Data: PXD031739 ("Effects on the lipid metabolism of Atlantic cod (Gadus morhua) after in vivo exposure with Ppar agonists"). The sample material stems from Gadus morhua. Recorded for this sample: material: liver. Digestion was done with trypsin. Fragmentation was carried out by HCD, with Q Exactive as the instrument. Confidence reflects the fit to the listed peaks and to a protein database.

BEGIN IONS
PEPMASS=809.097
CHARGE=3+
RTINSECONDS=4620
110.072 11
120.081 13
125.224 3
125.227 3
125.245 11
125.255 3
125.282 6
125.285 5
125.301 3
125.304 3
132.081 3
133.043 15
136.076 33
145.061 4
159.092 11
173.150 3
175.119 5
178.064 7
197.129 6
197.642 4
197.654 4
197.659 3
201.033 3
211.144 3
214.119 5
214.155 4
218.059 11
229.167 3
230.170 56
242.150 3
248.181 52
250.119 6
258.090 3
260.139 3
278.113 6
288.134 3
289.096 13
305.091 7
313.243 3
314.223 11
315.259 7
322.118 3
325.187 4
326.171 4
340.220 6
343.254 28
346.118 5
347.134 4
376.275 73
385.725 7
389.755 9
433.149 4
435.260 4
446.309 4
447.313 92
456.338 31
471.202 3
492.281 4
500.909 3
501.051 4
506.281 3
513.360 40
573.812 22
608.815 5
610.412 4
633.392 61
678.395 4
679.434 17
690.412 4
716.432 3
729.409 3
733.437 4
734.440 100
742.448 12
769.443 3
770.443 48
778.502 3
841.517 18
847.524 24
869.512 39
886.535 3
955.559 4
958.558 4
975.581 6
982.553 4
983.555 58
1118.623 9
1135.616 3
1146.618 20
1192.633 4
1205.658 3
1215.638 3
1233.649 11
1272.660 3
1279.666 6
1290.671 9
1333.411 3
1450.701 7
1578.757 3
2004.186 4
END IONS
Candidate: (tmt)-LLGPC(cam)VNYSGC(cam)QITWAK(tmt) (99%)
Modified residues: a TMT 6/10/11-plex tag on the N-terminus, carbamidomethylation on C5, carbamidomethylation on C11 and a TMT 6/10/11-plex tag on K17; Intensity explained: 75%; Cleavages seen: 16 of 16; Protein: Signal transducer and activator of transcription (STAT3, A0A8C5D0E4); Location: 533-549; Measured neutral mass: 2424.269 Da; Residues the ladder does not order: none
Peaks accounted for:
133.043	immonium C(cam)
136.076	immonium Y
145.061	internal-SG
159.092	immonium W
214.119	internal-VN
214.155	internal-QI-CO
218.059	internal-GC(cam)
230.170	whole tag
242.150	internal-QI
250.119	internal-NY-CO
258.090	internal-PC(cam)
260.139	internal-TW-CO
278.113	internal-NY
288.134	internal-TW
289.096	internal-C(cam)Q
305.091	internal-SGC(cam)
315.259	a1
343.254	b1
346.118	internal-GC(cam)Q
376.275	y1
433.149	internal-SGC(cam)Q
447.313	y2
456.338	b2
471.202	internal-PC(cam)VN
513.360	b3
610.412	b4
633.392	y3
716.432	y4-H2O
734.440	y4
742.448	a5
770.443	b5
841.517	a6
847.524	y5
869.512	b6
955.559	a7
958.558	y6-NH3
975.581	y6
983.555	b7
1118.623	a8
1135.616	y7
1146.618	b8
1192.633	y8
1205.658	a9
1215.638	b9-H2O
1233.649	b9
1272.660	b10-H2O
1279.666	y9
1290.671	b10
1450.701	b11
1578.757	b12